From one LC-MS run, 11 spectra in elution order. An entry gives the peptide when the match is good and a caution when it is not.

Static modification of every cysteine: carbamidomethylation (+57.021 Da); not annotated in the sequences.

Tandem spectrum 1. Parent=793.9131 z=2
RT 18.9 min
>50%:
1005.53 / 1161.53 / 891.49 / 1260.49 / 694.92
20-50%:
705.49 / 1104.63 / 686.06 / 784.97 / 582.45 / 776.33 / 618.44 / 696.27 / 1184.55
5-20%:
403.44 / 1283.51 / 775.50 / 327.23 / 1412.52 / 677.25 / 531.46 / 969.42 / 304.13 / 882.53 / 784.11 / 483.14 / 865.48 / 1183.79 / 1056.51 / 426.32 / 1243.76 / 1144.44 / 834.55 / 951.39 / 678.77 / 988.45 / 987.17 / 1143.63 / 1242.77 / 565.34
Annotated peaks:
304.13 → y_2 +ER
403.44 → y_3 +V
531.46 → y_4 +Q
618.44 → y_5 +S
705.49 → y_6 +S
834.55 → y_7 +E
891.49 → y_8 +G
1005.53 → y_9 +N
1104.63 → y_10 +V
1161.53 → y_11 +G
1260.49 → y_12 +V
694.92 → y_13++ +Q
327.23 → b_3 +VVQ
426.32 → b_4 +V
483.14 → b_5 +G
582.45 → b_6 +V
696.27 → b_7 +N
882.53 → b_9 +GE
969.42 → b_10 +S
1056.51 → b_11 +S
1184.55 → b_12 +Q
1283.51 → b_13 +V
1412.52 → b_14 +E
988.45 → y_9-NH3
1143.63 → y_11-H2O
1242.77 → y_12-H2O
1243.76 → y_12-NH3
686.06 → y_13-H2O++
565.34 → b_6-NH3
865.48 → b_9-NH3
951.39 → b_10-H2O
784.97 → precursor-H2O++
Peptide call: VVQVGVNGESSQVER (confidence 99%)
Calculated mass: 1585.8060 Da
Share of listed intensity explained: 89%
Protein match: DUF348 domain-containing protein (FXB42_14400, A0A5D0WJP0)
Residues: 184-198

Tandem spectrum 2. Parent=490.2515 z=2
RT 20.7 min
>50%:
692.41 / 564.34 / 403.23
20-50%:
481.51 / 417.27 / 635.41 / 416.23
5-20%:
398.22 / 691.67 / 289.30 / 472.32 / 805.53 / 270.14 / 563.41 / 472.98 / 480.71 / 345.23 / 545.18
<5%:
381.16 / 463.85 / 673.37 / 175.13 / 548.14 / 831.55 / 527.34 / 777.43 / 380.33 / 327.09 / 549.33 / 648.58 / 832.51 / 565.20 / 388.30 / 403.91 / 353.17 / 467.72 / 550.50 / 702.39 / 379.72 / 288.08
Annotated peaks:
289.30 → y_2 +NR
417.27 → y_3 +Q
564.34 → y_4 +F
635.41 → y_5 +A
692.41 → y_6 +G
805.53 → y_7 +L
403.23 → y_7++
288.08 → b_3 +SSL
345.23 → b_4 +G
416.23 → b_5 +A
563.41 → b_6 +F
270.14 → b_3-H2O
398.22 → b_5-H2O
673.37 → b_7-H2O
388.30 → a_5
777.43 → a_8
481.51 → precursor-H2O++
565.20 → y_4 13C
Peptide call: SSLGAFQNR (confidence 99%)
Calculated mass: 978.4883 Da
Share of listed intensity explained: 80%

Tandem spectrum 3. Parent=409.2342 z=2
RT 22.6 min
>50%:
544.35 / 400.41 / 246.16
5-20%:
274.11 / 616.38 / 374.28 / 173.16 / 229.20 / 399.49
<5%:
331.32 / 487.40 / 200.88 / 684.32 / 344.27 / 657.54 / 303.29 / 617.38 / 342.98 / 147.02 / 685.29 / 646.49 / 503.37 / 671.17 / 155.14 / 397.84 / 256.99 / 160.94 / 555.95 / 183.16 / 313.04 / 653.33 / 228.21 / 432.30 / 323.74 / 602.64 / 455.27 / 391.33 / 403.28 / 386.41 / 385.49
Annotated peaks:
147.02 → y_1 +K
374.28 → y_4 +AGV
487.40 → y_5 +I
544.35 → y_6 +G
657.54 → y_7 +I
274.11 → b_2 +CI
331.32 → b_3 +G
229.20 → y_2-NH3
246.16 → y_2 or a_2
400.41 → precursor-H2O++
Peptide call: CIGIAGVK (confidence 99%)
Calculated mass: 816.4528 Da
Share of listed intensity explained: 76%
Protein match: Trifunctional nucleotide phosphoesterase protein YfkN (yfkN, A0A136WB94)
Residues: 51-58

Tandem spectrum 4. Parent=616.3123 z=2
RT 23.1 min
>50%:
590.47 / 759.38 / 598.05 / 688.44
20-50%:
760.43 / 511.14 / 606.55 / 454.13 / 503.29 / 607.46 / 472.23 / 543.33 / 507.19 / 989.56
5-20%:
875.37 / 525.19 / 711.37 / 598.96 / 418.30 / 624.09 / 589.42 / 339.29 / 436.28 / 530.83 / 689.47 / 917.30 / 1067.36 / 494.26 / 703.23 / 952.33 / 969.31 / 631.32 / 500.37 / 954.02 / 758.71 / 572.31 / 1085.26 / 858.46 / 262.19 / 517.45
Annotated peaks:
503.29 → y_5
590.47 → y_6 +S
760.43 → y_8 +GL
875.37 → y_9 +D
989.56 → y_10 +N
472.23 → b_4
572.31 → y_6-H2O
858.46 → y_9-NH3
339.29 → b_3-H2O
454.13 → b_4-H2O
511.14 → b_5-H2O
711.37 → b_7-H2O
Peptide call: ELNDGLSGGEIK (confidence 99%)
Calculated mass: 1230.6092 Da
Share of listed intensity explained: 41%

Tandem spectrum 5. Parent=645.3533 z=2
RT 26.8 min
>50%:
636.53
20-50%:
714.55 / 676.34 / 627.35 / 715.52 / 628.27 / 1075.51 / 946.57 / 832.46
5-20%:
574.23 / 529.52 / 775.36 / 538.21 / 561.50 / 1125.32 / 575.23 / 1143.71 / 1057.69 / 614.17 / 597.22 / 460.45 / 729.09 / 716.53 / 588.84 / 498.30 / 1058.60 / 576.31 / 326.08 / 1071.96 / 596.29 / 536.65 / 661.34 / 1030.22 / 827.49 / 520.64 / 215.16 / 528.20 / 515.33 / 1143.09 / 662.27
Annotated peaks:
460.45 → y_4
561.50 → y_5 +T
676.34 → y_6 +D
775.36 → y_7 +V
832.46 → y_8 +G
946.57 → y_9 +N
1075.51 → y_10 +E
538.21 → y_10++
588.84 → y_11++ +T
215.16 → b_2 +LT
515.33 → b_5 +ENG
614.17 → b_6 +V
729.09 → b_7 +D
1143.71 → b_11
529.52 → y_10-H2O++
326.08 → b_3-H2O
498.30 → b_5-NH3
596.29 → b_6-H2O
597.22 → b_6-NH3
636.53 → precursor-H2O++
Peptide call: LTENGVDTSLIK (confidence 99%)
Calculated mass: 1288.6874 Da
Share of listed intensity explained: 57%
Protein match: Ribokinase (rbsK_2, A0A136WF20)
Residues: 71-82

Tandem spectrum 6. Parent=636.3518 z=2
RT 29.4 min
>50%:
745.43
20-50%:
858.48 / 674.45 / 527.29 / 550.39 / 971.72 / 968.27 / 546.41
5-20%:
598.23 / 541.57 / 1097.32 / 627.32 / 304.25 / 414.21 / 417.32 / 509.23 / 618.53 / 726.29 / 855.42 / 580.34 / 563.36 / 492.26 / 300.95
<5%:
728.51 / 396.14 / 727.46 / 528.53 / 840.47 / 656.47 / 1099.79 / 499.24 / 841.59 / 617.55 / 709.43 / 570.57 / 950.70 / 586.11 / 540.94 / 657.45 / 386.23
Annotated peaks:
304.25 → y_2 +ER
417.32 → y_3 +I
546.41 → y_4 +E
674.45 → y_5 +Q
745.43 → y_6 +A
858.48 → y_7 +L
971.72 → y_8 +L
550.39 → y_9++ +Q
586.11 → y_10++ +A
300.95 → b_3 +TAQ
414.21 → b_4 +L
527.29 → b_5 +L
598.23 → b_6 +A
726.29 → b_7 +Q
855.42 → b_8 +E
968.27 → b_9 +I
1097.32 → b_10 +E
656.47 → y_5-H2O
840.47 → y_7-H2O
541.57 → y_9-H2O++
396.14 → b_4-H2O
509.23 → b_5-H2O
580.34 → b_6-H2O
709.43 → b_7-NH3
950.70 → b_9-H2O
386.23 → a_4
499.24 → a_5
627.32 → precursor-H2O++
Peptide call: TAQLLAQEIER (confidence 99%)
Calculated mass: 1270.6881 Da
Share of listed intensity explained: 91%
Protein match: V-type ATP synthase subunit D (ntpD, A0A136WD44)
Residues: 152-162

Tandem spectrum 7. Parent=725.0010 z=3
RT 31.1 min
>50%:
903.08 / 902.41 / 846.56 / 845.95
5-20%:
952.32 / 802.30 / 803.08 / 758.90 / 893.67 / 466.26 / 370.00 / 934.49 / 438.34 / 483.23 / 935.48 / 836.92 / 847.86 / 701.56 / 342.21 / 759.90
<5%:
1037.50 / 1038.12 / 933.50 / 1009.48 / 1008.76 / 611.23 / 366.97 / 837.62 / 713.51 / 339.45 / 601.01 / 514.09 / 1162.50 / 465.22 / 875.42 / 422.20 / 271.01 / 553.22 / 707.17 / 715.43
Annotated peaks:
875.42 → y_7
758.90 → y_12++
802.30 → y_13++ +S
845.95 → y_14++ +S
902.41 → y_15++ +L
952.32 → y_16++ +V
1008.76 → y_17++ +N
1037.50 → y_18++ +G
271.01 → b_3 +VGN
370.00 → b_4 +V
483.23 → b_5 +L
707.17 → b_13++
465.22 → b_5-H2O
553.22 → b_6-NH3
Peptide call: VGNVLSSDTFYDDRPDNMK (confidence 99%)
Calculated mass: 2171.9793 Da
Share of listed intensity explained: 42%
Protein match: Purine nucleoside phosphorylase DeoD-type (deoD, A0A136WHE8)
Residues: 151-169

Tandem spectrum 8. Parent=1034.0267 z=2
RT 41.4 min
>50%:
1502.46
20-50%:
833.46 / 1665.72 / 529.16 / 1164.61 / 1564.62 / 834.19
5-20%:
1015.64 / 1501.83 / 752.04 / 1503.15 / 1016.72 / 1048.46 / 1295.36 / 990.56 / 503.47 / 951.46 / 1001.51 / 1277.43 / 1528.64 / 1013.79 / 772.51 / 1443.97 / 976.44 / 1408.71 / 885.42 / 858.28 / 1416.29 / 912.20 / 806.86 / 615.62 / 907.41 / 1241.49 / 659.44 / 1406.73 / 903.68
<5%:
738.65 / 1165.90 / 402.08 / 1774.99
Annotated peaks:
503.47 → y_4
659.44 → y_6 +GV
772.51 → y_7 +L
1001.51 → y_9 +ND
1164.61 → y_10 +Y
1502.46 → y_13 +PQL
752.04 → y_13++
1665.72 → y_14 +Y
833.46 → y_14++
402.08 → b_5
903.68 → b_9
1295.36 → b_12 +YND
1408.71 → b_13 +L
1564.62 → b_15 +GV
885.42 → b_9-H2O
1048.46 → b_10-H2O
1774.99 → b_17-NH3
1277.43 → b_12-H2O or y_11
Peptide call: GTGSVYPQLYNDLGVNLEK (confidence 90%)
Calculated mass: 2066.0320 Da
Share of listed intensity explained: 60%
Protein match: MurNAc-LAA domain-containing protein (FXB42_04285, A0A5D0WT33)
Residues: 791-809

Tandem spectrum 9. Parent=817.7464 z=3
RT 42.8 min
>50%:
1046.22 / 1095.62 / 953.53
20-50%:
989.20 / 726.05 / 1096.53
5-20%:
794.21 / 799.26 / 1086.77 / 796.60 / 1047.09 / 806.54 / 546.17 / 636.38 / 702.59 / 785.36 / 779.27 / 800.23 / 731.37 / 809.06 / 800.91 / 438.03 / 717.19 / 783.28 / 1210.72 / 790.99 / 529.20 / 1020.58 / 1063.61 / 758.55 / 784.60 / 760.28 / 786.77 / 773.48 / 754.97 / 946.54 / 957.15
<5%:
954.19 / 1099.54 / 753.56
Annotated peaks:
953.53 → y_18++
636.38 → y_18+++
989.20 → y_19++ +A
1046.22 → y_20++ +N
1095.62 → y_21++ +V
546.17 → b_5
529.20 → b_5-NH3
794.21 → y_15++ or b_7
1086.77 → y_21-H2O++ or y_10-NH3
Peptide call: NM(ox)VNATM(ox)AGLAELTTVEEVAAKR (confidence 60%) or none of these (confidence 40%)

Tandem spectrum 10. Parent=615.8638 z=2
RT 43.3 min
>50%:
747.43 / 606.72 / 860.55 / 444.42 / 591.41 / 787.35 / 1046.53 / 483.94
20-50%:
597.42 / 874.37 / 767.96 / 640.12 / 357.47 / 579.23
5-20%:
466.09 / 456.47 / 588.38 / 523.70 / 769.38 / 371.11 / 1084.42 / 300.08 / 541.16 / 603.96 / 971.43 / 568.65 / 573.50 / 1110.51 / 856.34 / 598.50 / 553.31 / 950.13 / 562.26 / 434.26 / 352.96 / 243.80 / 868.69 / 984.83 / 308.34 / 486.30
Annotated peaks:
444.42 → y_4
591.41 → y_5 +F
747.43 → y_7 +GV
860.55 → y_8 +L
1046.53 → y_10 +GE
523.70 → y_10++
371.11 → b_4
483.94 → b_5 +L
541.16 → b_6 +G
640.12 → b_7 +V
787.35 → b_8 +F
874.37 → b_9 +S
971.43 → b_10 +P
1084.42 → b_11 +L
486.30 → y_9-H2O++
352.96 → b_4-H2O
466.09 → b_5-H2O
769.38 → b_8-H2O
856.34 → b_9-H2O
606.72 → precursor-H2O++
Peptide call: ALGELGVFSPLK (confidence 90%)
Calculated mass: 1229.7020 Da
Share of listed intensity explained: 72%

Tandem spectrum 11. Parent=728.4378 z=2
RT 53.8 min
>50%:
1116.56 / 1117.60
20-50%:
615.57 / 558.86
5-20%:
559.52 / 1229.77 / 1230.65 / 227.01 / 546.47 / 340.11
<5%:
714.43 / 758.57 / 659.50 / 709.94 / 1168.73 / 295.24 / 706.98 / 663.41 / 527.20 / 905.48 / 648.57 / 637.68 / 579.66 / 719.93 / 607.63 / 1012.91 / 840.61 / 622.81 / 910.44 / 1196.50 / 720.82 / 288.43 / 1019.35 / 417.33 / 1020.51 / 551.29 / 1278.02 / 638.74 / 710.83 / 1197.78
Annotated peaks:
417.33 → y_3 +ELR
546.47 → y_4 +E
659.50 → y_5 +L
758.57 → y_6 +V
905.48 → y_7 +F
1116.56 → y_9 +PN
558.86 → y_9++
1229.77 → y_10 +I
615.57 → y_10++
227.01 → b_2 +II
340.11 → b_3 +I
1168.73 → b_10
1117.60 → y_9 13C
1230.65 → y_10 13C
Peptide call: IIIPNFVLEELR (confidence 99%)
Calculated mass: 1454.8497 Da
Share of listed intensity explained: 81%
Protein match: Putative PIN and TRAM-domain containing protein (CLNEO_12460, A0A136WFJ2)
Residues: 188-199

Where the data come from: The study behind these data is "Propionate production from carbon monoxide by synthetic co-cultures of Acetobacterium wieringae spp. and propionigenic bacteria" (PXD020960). Organisms in this study: Acetobacterium wieringae and Anaerotignum neopropionicum DSM 3847. Sample conditions: strain: Acetobacterium wieringae strain JM + Anaerotignum neopropionicum DSM 3847; material: cell pellet; treatment: carbon monoxide with 20 mM acetate; medium: basal medium with 1 mM formate, 0.1 g/L yeast extract, 20 mM acetate, CO/N2/CO2 (50:30:20) headspace; time: day 15; extract: SDS lysate, in-gel trypsin digest; fraction: gel slice 3. Enzyme used for proteolysis: trypsin. Note that the data were acquired on LTQ Orbitrap with CID fragmentation. Expect fragment mass errors of up to 0.5 m/z.